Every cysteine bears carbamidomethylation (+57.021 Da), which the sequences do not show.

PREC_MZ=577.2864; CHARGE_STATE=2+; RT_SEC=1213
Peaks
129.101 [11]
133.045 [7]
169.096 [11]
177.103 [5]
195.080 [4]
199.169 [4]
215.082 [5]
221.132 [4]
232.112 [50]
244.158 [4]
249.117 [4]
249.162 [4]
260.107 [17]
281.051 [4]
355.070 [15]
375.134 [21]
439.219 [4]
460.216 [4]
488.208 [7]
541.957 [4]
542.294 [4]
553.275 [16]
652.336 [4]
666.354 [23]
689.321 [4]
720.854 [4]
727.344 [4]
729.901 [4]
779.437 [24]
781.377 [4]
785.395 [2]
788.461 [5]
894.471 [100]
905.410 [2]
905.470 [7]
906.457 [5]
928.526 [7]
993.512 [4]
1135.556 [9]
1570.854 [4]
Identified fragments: 553.275 [y4]; 666.354 [y5]; 779.437 [y6]; 894.471 [y7]; 260.107 [b2]; 375.134 [b3]; 439.219 [y7-NH3²⁺]; 133.045 [a1]; 232.112 [a2]
Possible sequences:
1. CVDLLNTYR (confidence 99%)
Mods: only the fixed ones; Precursor mass error: -1.3 ppm; Intensity explained: 62%; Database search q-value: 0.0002; Measured neutral mass: 1152.558 Da

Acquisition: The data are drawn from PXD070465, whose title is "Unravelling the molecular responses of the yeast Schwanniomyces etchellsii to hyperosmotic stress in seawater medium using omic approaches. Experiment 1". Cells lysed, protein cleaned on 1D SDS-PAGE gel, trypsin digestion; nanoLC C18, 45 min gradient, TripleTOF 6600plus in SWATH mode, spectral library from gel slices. Protein digestion was performed with trypsin. For these measurements the instrument was TripleTOF 6600+.